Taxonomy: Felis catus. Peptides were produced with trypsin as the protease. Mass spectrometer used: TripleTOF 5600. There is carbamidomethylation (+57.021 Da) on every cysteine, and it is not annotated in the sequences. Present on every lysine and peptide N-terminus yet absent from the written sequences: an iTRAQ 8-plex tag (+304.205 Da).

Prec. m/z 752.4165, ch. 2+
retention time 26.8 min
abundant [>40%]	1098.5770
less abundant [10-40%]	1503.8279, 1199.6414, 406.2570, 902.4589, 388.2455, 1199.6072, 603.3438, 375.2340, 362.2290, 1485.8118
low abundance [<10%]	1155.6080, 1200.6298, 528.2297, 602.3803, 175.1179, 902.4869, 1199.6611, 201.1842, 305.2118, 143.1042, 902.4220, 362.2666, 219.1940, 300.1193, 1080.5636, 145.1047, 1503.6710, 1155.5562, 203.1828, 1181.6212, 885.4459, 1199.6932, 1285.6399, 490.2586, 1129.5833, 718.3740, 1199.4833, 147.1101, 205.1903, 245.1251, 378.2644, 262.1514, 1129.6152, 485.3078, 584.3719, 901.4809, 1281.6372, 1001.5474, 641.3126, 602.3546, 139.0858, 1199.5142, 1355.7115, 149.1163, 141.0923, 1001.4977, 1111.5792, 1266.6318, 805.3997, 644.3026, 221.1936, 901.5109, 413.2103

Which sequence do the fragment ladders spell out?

A neutral mass of 1502.818 Da follows from the precursor at m/z 752.4165 with charge 2+.

Series: y; read from: C-terminus; start: water plus a proton (19.018):
y1 175.1179: +156.1001 = R
y2 262.1514: +87.0335 = S
y3 375.2340: +113.0826 = L/I
y4 490.2586: +115.0246 = D
y5 603.3438: +113.0852 = L/I
y6 718.3740: +115.0302 = D
y7 805.3997: +87.0257 = S
y8 902.4589: +97.0592 = P
y10 1098.5770: +196.1181 = a gap that may be P + V (this step gives no order)
Mass difference, last y ion to MH+: 405.25 = T with the terminal +304.21

b ions read from the N-terminal end; the starting point is a proton (1.007):
b1 406.2570: +405.2497 = T with the terminal +304.21
b3 602.3803: +196.1233 = a gap that may be P + V (this step gives no order)
b? 901.4809: +299.1006 = a gap, not read here

Sequence with mass gaps: T<196.1233>PSDLDLSR. Each L may be isoleucine.

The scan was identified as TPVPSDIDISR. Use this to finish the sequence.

196.1233 Da is PV, whose residues add up to 196.121.
Peptide mass: 1502.825 Da (calculated).

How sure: 99%
Matched peaks:
  1098.5770 y10
  1503.8279 p
  406.2570 b1
  902.4589 y8
  603.3438 y5
  375.2340 y3
  528.2297 PSDID internal
  602.3803 b3
  175.1179 y1
  305.2118 cleaved tag
  300.1193 PSD internal
  1080.5636 y10-H2O
  885.4459 y8-NH3
  490.2586 y4
  718.3740 y6
  245.1251 y2-NH3
  378.2644 a1
  262.1514 y2
  1129.6152 b8
  485.3078 b2-H2O
  584.3719 b3-H2O
  901.4809 b6
  641.3126 PSDIDI internal
  1111.5792 b8-H2O
  805.3997 y7